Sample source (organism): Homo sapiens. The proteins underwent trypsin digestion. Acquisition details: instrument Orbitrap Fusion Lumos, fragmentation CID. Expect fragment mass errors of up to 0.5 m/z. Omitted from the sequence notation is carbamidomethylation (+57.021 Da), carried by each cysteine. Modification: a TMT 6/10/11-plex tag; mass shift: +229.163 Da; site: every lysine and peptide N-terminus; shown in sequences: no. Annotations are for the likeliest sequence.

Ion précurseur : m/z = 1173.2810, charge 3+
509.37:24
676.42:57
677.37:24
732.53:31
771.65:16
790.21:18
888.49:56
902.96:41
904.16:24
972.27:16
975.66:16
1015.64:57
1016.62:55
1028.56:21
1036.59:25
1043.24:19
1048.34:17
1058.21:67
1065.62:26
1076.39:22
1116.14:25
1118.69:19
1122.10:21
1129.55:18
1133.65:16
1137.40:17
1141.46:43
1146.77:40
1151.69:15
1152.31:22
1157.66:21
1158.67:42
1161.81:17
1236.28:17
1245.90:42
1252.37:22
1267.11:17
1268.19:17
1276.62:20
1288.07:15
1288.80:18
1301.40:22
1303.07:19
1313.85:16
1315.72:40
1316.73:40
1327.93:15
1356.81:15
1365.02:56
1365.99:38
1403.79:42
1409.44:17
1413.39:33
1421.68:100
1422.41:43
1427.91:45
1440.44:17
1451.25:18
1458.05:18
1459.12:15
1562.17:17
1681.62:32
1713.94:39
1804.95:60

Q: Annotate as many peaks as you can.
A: 509.37 is y5++ | 676.42 is b4 | 677.37 is b4 isotope | 732.53 is y9++ | 790.21 is y10++ | 888.49 is b6 | 902.96 is y12++ | 975.66 is b7 or y13-H2O++ | 1015.64 is y23+++ | 1058.21 is y14++ | 1137.40 is b18++ | 1157.66 is b9-H2O | 1245.90 is y7 | 1288.80 is b10 | 1315.72 is y19++ | 1365.02 is b22++ | 1403.79 is b11 | 1421.68 is y21++ | 1713.94 is b13 | 1804.95 is y12

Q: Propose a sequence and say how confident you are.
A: LMSDPDSSIIDFYPEDFAIDLNGKK (confidence 0.99)

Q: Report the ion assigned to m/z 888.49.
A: The signal at m/z 888.49 corresponds to b6, namely the first 6 residues (LMSDPD), charge 1+.

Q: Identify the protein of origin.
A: 5'-3' exoribonuclease 2 (XRN2, Q9H0D6), residues 617 to 641.

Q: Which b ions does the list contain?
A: b4, b6, b10, b11, b13, b18 and b22.